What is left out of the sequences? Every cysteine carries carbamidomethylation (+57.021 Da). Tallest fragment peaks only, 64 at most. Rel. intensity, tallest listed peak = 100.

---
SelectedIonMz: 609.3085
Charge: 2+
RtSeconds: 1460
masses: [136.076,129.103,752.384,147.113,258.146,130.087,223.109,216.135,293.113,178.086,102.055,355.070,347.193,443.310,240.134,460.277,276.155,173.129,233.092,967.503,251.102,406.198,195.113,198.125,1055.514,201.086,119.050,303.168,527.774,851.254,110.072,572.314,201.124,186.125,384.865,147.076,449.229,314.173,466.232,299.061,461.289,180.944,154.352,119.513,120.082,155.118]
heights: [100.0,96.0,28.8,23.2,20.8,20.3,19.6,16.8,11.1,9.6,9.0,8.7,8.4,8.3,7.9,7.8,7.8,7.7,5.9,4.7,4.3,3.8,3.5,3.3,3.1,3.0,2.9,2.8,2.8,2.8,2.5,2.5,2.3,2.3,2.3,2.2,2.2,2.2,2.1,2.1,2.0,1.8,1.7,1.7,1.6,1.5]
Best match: YSSKYELAEK
Confidence: confident, 99%
Chemical formula: C55H84N12O19
Precursor mass error: +4.0 ppm
Cleavages seen: 7 of 9
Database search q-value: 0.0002
Residues the ladder does not order: S3-K4, Y5-E6
Annotated peaks: 147.113 [y1]; 276.155 [y2]; 347.193 [y3]; 460.277 [y4]; 752.384 [y6]; 967.503 [y8]; 527.774 [y9^2+]; 251.102 [b2]; 466.232 [b4]; 129.103 [y1-H2O]; 130.087 [y1-NH3]; 258.146 [y2-H2O]; 233.092 [b2-H2O]; 223.109 [a2]; 198.125 [internal SK-H2O]; 201.086 [internal AE]; 216.135 [internal SK]; 293.113 [internal YE]; 303.168 [internal SSK]; 314.173 [internal ELA]; 406.198 [internal YEL]; 102.055 [imm(E)]; 136.076 [imm(Y)]

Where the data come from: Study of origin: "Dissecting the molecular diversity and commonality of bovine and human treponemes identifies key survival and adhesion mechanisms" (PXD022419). The sample: material: cell pellet. Enzymatic digestion was performed using trypsin. Which instrument? Q Exactive.